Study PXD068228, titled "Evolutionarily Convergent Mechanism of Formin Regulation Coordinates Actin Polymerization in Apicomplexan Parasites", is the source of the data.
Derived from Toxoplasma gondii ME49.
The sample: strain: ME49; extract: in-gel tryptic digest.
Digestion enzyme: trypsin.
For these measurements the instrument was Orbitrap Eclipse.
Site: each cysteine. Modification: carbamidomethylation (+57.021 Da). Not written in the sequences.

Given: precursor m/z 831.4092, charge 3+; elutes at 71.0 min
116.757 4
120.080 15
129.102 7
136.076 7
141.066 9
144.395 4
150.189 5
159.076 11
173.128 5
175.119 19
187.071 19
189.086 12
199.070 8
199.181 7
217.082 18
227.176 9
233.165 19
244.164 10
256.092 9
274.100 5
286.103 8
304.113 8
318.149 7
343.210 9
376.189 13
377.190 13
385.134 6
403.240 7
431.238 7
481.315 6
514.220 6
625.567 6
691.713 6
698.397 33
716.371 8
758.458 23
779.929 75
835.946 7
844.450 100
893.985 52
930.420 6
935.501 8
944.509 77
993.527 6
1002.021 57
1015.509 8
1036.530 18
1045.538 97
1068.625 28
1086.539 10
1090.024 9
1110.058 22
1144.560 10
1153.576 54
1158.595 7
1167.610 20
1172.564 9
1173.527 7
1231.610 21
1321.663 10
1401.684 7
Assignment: GESESDTVEYGNRPNVPYPLLR (prob. 99%)
Modifications: none; Monoisotopic mass: 2491.1979 Da; Precursor error: +3.1 ppm; Share of listed intensity explained: 74%; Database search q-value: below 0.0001; Protein match: PhoD-like phosphatase metallophosphatase domain-containing protein (TGME49_252380, S8GTI2); Protein positions: 817-838; Protein's organism: Toxoplasma gondii; Neutral mass: 2491.206 Da
Annotated peaks:
136.076,imm. Y
159.076,a2+
175.119,y1+
187.071,b2+
189.086,internal ES-CO
199.070,internal ES-H2O
199.181,internal LL-CO
217.082,internal ES
227.176,internal LL
256.092,b3-H2O+
274.100,b3+
286.103,internal SES-H2O
304.113,internal SES
385.134,b4-H2O+
481.315,y4-NH3+
698.397,y12++
758.458,y6+
779.929,y13++
844.450,y14++
893.985,y15++
935.501,y16-H2O++
944.509,y16++
1002.021,y17++
1036.530,y18-H2O++
1045.538,y18++
1068.625,y9+
1110.058,y19++
1144.560,y20-H2O++
1153.576,y20++